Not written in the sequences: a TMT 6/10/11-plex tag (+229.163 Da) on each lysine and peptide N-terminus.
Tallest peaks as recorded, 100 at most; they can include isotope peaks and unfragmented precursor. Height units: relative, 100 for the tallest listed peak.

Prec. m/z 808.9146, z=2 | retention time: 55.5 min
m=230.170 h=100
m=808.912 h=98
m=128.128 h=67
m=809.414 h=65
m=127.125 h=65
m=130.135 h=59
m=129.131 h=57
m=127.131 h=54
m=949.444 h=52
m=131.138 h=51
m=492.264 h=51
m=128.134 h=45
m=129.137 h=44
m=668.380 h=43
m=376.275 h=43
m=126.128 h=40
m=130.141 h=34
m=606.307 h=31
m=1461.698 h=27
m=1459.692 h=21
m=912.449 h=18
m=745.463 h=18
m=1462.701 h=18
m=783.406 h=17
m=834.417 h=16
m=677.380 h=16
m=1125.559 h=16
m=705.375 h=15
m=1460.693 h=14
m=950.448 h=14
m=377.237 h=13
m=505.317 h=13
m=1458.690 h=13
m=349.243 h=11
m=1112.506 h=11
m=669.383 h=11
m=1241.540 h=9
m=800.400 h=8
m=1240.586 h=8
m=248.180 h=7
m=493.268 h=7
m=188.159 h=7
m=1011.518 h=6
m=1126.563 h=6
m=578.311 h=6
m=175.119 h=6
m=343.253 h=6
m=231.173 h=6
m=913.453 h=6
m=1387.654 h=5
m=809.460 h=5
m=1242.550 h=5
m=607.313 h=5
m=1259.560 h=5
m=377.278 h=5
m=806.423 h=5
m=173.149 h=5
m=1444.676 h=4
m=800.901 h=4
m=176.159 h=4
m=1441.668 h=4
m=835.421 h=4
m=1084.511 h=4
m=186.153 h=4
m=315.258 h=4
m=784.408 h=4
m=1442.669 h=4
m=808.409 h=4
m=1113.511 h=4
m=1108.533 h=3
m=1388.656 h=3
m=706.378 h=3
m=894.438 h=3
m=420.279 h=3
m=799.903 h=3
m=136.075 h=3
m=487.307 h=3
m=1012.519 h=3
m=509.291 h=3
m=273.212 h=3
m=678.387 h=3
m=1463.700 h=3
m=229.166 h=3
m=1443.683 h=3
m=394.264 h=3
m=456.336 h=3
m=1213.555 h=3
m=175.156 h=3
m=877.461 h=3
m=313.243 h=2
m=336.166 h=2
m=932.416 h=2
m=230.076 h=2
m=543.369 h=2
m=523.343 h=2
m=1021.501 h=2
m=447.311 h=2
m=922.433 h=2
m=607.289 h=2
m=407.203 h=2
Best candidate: FDNVEDYEK
How sure: high, 99%
Other contenders: none
Elemental formula: C67[13C]8H111N13[15N]2O24; Mass error: +0.7 ppm; Share of listed intensity explained: 85%; Backbone bonds with an ion: 8 of 8; Precursor neutral mass: 1615.815 Da
Marked peaks: 126.128 = tag reporter; 127.125 = tag reporter; 127.131 = tag reporter; 128.128 = tag reporter; 128.134 = tag reporter; 129.131 = tag reporter; 129.137 = tag reporter; 130.135 = tag reporter; 130.141 = tag reporter; 131.138 = tag reporter; 136.075 = immonium Y; 230.076 = internal DN; 230.170 = intact tag; 231.173 = intact tag+i; 349.243 = a1; 376.275 = y1; 377.237 = b1; 377.278 = y1+i; 487.307 = y2-H2O; 492.264 = b2; 493.268 = b2+i; 505.317 = y2; 578.311 = a3; 606.307 = b3; 607.313 = b3+i; 668.380 = y3; 669.383 = y3+i; 677.380 = a4; 678.387 = a4+i; 705.375 = b4; 706.378 = b4+i; 783.406 = y4; 784.408 = y4+i; 799.903 = precursor-H2O²⁺; 800.400 = precursor-NH3²⁺; 800.901 = precursor-NH3²⁺+i; 806.423 = a5; 808.912 = precursor²⁺; 809.414 = precursor²⁺+i; 834.417 = b5; 835.421 = b5+i; 894.438 = y5-H2O; 912.449 = y5; 913.453 = y5+i; 932.416 = b6-NH3; 949.444 = b6; 950.448 = b6+i; 1011.518 = y6; 1012.519 = y6+i; 1084.511 = a7; 1108.533 = y7-NH3; 1112.506 = b7; 1113.511 = b7+i; 1125.559 = y7; 1126.563 = y7+i; 1213.555 = a8; 1240.586 = y8; 1241.540 = b8; 1242.550 = b8+i

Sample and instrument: The origin of the sample is Drosophila melanogaster. Sample details: run type: fraction series; strain: w1118; material: thorax (skeletal muscle), male; mixed conditions: age 1 week and 8 weeks; fraction: 4. The peptides result from digestion with trypsin. The measurements used Orbitrap Fusion as the mass spectrometer and HCD for fragmentation.